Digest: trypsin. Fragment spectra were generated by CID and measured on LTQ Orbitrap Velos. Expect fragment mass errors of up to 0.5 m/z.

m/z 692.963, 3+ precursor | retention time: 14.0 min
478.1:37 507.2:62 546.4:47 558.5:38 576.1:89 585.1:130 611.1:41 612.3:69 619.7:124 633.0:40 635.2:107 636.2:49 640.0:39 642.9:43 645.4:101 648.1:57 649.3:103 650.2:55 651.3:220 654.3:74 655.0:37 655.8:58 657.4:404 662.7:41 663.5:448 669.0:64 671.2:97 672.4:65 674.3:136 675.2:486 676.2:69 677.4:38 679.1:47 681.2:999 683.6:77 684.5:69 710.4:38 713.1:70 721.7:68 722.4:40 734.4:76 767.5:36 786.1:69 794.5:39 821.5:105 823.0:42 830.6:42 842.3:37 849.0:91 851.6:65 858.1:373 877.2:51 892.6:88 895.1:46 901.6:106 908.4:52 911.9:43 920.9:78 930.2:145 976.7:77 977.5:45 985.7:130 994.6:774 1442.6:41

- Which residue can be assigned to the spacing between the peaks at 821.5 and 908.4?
  Here the gap is 86.9, a match for serine (S) with its residue mass of 87.0.

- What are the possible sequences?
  {"GGSSSGGGYGSGGGGSSSVKGSSGEA": "99%"}

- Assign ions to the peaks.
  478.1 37 ?
507.2 62 y6
546.4 47 ?
558.5 38 ?
576.1 89 ?
585.1 130 b16++
611.1 41 ?
612.3 69 y15++
619.7 124 b17-H2O++
633.0 40 ?
635.2 107 y7
636.2 49 y7 13C
640.0 39 ?
642.9 43 ?
645.4 101 ?
648.1 57 ?
649.3 103 ?
650.2 55 ?
651.3 220 ?
654.3 74 ?
655.0 37 ?
655.8 58 y16++
657.4 404 ?
662.7 41 ?
663.5 448 b18-H2O++
669.0 64 ?
671.2 97 ?
672.4 65 ?
674.3 136 ?
675.2 486 ?
676.2 69 ?
677.4 38 ?
679.1 47 ?
681.2 999 ?
683.6 77 ?
684.5 69 ?
710.4 38 b9
713.1 70 ?
721.7 68 ?
722.4 40 ?
734.4 76 y8
767.5 36 ?
786.1 69 ?
794.5 39 y19++
821.5 105 y9
823.0 42 y20++
830.6 42 ?
842.3 37 ?
849.0 91 b22-H2O++
851.6 65 y21++
858.1 373 b22++
877.2 51 ?
892.6 88 b23-H2O++
895.1 46 y22++
901.6 106 b23++
908.4 52 y10
911.9 43 ?
920.9 78 ?
930.2 145 b24++
976.7 77 ?
977.5 45 ?
985.7 130 b25-H2O++
994.6 774 b25++
1442.6 41 b19

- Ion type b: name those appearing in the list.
  b9, b16, b19, b22, b23, b24 and b25.

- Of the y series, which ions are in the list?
  y6, y7, y8, y9, y10, y15, y16, y19, y20, y21 and y22.

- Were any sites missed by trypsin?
  1, after K20.

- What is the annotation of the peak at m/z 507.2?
  m/z 507.2 represents y6, namely the last 6 residues (GSSGEA), charge 1+.